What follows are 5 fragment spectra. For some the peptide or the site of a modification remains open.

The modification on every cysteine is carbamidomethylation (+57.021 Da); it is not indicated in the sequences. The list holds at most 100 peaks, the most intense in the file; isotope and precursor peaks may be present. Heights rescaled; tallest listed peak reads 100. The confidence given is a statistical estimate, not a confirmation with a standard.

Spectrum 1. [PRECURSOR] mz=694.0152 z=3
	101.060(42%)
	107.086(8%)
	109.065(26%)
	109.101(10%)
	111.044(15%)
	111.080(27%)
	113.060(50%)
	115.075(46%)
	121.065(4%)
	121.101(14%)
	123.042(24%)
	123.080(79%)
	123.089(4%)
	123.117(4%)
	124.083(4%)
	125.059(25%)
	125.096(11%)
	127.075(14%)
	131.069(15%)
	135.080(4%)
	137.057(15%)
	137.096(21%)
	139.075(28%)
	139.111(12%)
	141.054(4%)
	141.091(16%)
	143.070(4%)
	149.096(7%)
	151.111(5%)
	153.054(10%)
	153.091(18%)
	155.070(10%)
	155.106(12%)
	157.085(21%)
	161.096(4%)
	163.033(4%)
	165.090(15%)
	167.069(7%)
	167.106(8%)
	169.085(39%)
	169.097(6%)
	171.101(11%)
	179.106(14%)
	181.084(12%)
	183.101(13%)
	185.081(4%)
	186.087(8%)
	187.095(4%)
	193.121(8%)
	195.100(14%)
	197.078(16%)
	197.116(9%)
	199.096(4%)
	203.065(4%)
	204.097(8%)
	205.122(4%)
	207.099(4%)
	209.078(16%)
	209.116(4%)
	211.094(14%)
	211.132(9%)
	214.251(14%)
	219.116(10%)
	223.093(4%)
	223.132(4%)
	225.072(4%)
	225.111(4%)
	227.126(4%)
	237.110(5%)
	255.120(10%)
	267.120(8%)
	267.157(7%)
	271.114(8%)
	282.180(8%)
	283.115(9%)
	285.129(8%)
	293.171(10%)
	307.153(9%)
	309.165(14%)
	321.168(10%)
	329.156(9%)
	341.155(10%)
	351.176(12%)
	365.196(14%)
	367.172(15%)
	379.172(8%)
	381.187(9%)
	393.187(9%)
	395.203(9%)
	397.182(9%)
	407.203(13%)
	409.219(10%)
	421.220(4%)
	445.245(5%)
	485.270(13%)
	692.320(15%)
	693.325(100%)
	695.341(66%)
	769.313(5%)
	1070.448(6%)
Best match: M(+15.99)VPDFYVDSIADLLPALQG
Reliability: uncertain
Interpreted peaks:
- y2-H2O+, 186.087
- y2+, 204.097
- a2+, 219.116
- y5+, 485.270
- b6+, 769.313
- b9+, 1070.448

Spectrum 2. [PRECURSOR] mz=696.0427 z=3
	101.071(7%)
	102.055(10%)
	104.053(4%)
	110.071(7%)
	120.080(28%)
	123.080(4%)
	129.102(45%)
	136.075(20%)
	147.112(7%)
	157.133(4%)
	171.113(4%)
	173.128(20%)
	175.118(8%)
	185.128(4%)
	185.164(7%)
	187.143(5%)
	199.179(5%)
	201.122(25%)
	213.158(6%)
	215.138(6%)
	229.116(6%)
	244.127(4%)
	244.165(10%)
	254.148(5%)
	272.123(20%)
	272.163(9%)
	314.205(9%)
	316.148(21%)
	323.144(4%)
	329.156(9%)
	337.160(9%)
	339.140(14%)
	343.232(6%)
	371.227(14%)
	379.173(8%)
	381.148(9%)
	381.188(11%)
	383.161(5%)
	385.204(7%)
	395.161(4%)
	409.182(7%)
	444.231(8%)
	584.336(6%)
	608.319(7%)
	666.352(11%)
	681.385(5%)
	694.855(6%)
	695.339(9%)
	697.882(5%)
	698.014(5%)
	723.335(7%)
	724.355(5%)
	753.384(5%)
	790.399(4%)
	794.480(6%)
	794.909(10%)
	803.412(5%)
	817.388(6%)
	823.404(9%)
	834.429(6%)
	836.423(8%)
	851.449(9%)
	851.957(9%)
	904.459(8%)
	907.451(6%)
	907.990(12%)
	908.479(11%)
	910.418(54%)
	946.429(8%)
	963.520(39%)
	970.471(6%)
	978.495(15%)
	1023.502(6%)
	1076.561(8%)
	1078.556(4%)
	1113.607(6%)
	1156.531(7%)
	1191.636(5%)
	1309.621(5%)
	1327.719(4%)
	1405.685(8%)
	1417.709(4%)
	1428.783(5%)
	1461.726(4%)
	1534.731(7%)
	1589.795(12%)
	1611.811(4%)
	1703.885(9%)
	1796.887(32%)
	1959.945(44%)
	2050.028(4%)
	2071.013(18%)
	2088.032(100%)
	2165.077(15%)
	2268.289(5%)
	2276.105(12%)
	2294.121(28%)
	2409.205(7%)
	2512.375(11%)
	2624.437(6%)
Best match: DGVILCTLM(+15.99)NKLQPGSVPK
Reliability: probable
Theoretical neutral mass: 2085.0962 Da
Intensity explained: 15%
Species: Mus musculus
Interpreted peaks:
- immonium Q, 101.071
- immonium M, 104.053
- y1-H2O+, 129.102
- y1+, 147.112
- a3+, 244.127
- y2+, 244.165
- b3+, 272.123
- y3+, 343.232
- b4+, 385.204
- y6+, 584.336
- y14++, 794.909
- y15++, 851.449
- y15++ isotope, 851.957
- y16++, 907.990
- y12+, 1327.719
- y13+, 1428.783

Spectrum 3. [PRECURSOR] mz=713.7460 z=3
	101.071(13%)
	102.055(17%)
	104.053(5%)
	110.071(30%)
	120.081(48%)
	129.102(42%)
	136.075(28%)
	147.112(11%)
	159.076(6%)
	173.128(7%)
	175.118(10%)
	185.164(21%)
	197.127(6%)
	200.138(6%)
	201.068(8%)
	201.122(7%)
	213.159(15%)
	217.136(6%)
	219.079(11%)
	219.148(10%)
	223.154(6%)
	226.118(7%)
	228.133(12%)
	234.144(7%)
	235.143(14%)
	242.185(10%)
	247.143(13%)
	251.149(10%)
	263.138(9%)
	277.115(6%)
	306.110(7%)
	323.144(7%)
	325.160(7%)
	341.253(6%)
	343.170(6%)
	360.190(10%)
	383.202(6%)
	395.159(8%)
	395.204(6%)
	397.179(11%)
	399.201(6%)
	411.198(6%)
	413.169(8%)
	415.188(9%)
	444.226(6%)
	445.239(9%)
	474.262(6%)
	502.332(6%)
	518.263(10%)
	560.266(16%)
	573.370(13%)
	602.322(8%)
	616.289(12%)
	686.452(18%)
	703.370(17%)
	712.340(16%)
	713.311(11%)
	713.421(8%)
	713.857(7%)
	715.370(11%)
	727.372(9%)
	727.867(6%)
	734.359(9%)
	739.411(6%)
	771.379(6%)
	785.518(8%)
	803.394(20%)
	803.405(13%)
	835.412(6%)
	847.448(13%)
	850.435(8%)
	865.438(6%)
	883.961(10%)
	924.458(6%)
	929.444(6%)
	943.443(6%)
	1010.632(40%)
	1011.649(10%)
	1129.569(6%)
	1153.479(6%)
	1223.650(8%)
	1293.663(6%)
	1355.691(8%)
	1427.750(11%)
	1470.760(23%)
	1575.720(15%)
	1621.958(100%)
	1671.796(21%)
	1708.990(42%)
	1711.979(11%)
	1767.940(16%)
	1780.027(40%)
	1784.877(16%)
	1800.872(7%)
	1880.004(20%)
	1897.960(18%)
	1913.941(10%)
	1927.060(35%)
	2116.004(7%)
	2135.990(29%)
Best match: VLM(+15.99)ASPVGKTEPQVLATLLR
Reliability: secure
Theoretical neutral mass: 2138.2133 Da
Intensity explained: 31%
Species: Mus musculus
Interpreted peaks:
- immonium Q, 101.071
- immonium E, 102.055
- immonium M, 104.053
- y1+, 175.118
- a2+, 185.164
- b2+, 213.159
- int M(+15.99)AS, 306.110
- b3+, 360.190
- y4+, 502.332
- b5+, 518.263
- y5+, 573.370
- y6+, 686.452
- y7+, 785.518
- y9+, 1010.632
- y15+, 1621.958
- y16+, 1708.990
- y17+, 1780.027
- y18+, 1927.060

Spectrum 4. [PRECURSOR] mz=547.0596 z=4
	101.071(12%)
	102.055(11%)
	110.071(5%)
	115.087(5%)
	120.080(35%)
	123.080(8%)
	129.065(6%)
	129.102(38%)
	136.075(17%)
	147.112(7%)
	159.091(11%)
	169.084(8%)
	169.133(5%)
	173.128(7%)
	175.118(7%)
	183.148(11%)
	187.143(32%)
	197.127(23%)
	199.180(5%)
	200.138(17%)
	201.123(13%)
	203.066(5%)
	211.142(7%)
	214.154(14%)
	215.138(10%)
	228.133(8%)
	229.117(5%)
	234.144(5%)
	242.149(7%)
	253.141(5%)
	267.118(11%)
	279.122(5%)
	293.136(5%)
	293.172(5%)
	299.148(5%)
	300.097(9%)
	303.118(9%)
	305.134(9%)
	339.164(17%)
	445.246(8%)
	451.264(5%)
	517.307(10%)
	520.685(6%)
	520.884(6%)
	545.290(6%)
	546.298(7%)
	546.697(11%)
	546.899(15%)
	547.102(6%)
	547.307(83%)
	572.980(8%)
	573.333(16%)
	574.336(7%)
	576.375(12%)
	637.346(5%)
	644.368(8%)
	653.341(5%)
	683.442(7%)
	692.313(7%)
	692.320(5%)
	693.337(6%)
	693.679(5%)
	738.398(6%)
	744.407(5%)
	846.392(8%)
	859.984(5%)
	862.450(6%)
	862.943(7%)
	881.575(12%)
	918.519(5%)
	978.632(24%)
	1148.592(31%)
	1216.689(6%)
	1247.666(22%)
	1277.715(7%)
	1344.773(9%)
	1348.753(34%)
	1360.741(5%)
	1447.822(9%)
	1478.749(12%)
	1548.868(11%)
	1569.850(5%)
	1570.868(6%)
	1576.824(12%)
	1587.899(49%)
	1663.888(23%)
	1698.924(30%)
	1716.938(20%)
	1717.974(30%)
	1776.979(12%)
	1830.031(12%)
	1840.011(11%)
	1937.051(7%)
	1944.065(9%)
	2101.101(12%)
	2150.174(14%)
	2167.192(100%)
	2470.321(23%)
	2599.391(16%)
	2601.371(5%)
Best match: QINLEGSVKGIQNDLTKLSK
Reliability: secure
Theoretical neutral mass: 2184.2114 Da
Intensity explained: 23%
Species: Mus musculus
Interpreted peaks:
- a1+, 101.071
- immonium E, 102.055
- y1-H2O+, 129.102
- y1+, 147.112
- a2+, 214.154
- y2+, 234.144
- b2+, 242.149
- b3-NH3+, 339.164
- b4-H2O+, 451.264
- y16+++, 572.980
- y5+, 576.375
- y8+, 918.519
- y11+, 1216.689
- y12+, 1344.773
- b14-H2O+, 1478.749
- y15-NH3+, 1570.868
- y15+, 1587.899
- y16-H2O+, 1698.924
- y16+, 1716.938
- y17+, 1830.031
- y18+, 1944.065

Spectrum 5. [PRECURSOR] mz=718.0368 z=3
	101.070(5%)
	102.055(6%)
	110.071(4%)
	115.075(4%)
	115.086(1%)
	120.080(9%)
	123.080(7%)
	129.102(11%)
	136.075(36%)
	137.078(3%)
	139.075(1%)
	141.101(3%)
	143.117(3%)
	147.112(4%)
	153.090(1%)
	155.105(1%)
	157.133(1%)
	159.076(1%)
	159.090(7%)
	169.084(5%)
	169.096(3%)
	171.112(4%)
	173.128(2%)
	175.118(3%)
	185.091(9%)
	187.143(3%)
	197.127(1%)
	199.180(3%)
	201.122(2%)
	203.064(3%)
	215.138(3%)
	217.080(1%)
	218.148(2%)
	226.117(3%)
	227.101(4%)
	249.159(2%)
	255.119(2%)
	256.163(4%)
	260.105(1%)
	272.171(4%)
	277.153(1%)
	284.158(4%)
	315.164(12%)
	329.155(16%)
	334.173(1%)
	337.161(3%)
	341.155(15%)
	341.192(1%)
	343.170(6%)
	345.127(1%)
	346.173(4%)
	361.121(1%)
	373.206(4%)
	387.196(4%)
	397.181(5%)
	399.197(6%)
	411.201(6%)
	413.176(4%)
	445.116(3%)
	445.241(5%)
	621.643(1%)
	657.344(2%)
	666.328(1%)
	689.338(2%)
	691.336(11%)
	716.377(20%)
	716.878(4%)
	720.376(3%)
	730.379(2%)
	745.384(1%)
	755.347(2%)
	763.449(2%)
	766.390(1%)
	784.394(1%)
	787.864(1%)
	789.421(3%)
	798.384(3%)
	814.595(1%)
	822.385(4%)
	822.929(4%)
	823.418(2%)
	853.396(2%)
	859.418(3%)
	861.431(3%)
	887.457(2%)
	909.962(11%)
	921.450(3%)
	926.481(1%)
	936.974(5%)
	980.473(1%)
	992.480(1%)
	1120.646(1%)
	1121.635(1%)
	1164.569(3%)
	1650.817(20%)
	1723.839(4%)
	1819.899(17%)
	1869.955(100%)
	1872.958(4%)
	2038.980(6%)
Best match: IGYPAPNFKATAVMPDGQFK
Reliability: secure
Theoretical neutral mass: 2151.0823 Da
Intensity explained: 29%
Species: Mus musculus
Interpreted peaks:
- immonium Q, 101.070
- immonium F, 120.080
- y1-H2O+, 129.102
- immonium Y, 136.075
- immonium Y isotope, 137.078
- a2+, 143.117
- y1+, 147.112
- b2+, 171.112
- y2-NH3+, 277.153
- b3+, 334.173
- y6-H2O++, 337.161
- y6++, 346.173
- b13-NH3++, 657.344
- y6+, 691.336
- y13++, 720.376
- y7+, 822.385
- y16++, 861.431
- y17++, 909.962
- y8+, 921.450
- y9+, 992.480
- y11+, 1164.569
- y15+, 1650.817
- y19+, 2038.980

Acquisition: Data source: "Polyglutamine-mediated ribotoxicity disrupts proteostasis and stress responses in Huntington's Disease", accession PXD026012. The study covers Homo sapiens and Mus musculus. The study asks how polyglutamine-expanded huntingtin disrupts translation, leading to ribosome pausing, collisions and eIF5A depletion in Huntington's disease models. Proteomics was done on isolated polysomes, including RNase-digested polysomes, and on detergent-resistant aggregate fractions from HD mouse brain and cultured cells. Peptides were generated by digestion with trypsin. Multiply charged fragments may be listed at their singly charged m/z, since the data were charge-deconvoluted.